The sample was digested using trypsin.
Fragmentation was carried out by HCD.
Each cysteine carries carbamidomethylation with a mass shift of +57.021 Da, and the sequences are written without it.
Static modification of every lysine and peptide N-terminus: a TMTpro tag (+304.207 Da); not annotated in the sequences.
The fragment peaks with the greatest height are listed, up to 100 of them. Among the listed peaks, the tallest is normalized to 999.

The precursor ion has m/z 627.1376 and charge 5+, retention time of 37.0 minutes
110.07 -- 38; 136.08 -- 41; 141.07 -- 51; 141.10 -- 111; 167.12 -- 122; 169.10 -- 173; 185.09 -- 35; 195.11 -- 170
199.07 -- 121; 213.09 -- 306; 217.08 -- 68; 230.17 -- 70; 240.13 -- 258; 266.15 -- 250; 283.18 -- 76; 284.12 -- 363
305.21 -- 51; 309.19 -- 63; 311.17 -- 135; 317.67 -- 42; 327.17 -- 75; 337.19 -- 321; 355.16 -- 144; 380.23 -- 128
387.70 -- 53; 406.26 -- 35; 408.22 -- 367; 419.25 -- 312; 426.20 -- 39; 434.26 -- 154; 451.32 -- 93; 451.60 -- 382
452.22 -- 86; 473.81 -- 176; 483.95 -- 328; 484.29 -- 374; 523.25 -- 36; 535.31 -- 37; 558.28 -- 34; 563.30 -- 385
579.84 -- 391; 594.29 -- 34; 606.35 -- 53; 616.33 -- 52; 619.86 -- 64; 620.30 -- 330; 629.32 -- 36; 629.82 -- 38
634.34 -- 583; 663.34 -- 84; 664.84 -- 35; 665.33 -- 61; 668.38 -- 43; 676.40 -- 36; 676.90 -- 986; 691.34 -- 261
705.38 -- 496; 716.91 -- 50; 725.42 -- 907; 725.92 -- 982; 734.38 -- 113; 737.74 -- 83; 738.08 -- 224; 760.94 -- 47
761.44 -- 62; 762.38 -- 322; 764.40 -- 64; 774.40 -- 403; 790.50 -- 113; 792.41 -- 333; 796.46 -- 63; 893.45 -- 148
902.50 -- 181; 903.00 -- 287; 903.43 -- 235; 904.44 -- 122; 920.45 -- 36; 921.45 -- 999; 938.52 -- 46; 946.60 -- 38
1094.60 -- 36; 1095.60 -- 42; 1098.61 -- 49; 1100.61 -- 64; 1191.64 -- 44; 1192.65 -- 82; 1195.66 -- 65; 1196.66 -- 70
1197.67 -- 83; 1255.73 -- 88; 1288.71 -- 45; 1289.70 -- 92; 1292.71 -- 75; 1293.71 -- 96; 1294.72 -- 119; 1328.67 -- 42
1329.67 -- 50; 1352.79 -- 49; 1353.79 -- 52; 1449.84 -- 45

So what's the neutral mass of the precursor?
3130.652 Da, from (m/z − 1.00728) × 5.

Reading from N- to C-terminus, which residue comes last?
Lysine (K)

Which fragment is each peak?
m/z 451.32: y1
m/z 790.50: y4
m/z 946.60: y5
m/z 473.81: y5^2+
m/z 579.84: y7^2+
m/z 1255.73: y8
m/z 419.25: y8^3+
m/z 1352.79: y9
m/z 676.90: y9^2+
m/z 451.60: y9^3+
m/z 1449.84: y10
m/z 725.42: y10^2+
m/z 483.95: y10^3+
m/z 760.94: y11^2+
m/z 796.46: y12^2+
m/z 902.50: y14^2+
m/z 737.74: y19^3+
m/z 434.26: b1
m/z 563.30: b2
m/z 634.34: b3
m/z 705.38: b4
m/z 792.41: b5
m/z 921.45: b6
m/z 1328.67: b11
m/z 619.86: y8-NH3^2+
m/z 668.38: y9-NH3^2+
m/z 716.91: y10-NH3^2+
m/z 616.33: b3-H2O
m/z 774.40: b5-H2O
m/z 406.26: a1
m/z 535.31: a2
m/z 606.35: a3
m/z 893.45: a6
m/z 141.10: int PA-CO
m/z 167.12: int PP-CO
m/z 169.10: int PA
m/z 185.09: int PD-CO
m/z 195.11: int PP
m/z 199.07: int SE-H2O
m/z 213.09: int PD
m/z 217.08: int SE
m/z 240.13: int PAA
m/z 266.15: int PPA
m/z 284.12: int APD
m/z 311.17: int PAAA
m/z 337.19: int PPAA
m/z 355.16: int AAPD
m/z 408.22: int PPAAA
m/z 305.21: intact tag
m/z 484.29: y10^3+ M+1
m/z 725.92: y10^2+ M+1
m/z 761.44: y11^2+ M+1
m/z 903.00: y14^2+ M+1
m/z 1329.67: b11 M+1
m/z 1353.79: y9 M+1

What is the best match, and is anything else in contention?
EEAASEPPAAAPDAAPPPPDRPIEK (0.99)

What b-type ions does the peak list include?
b1, b2, b3, b4, b5, b6 and b11.

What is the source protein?
Protein CASC3 (CASC3, O15234), residues 377 to 401.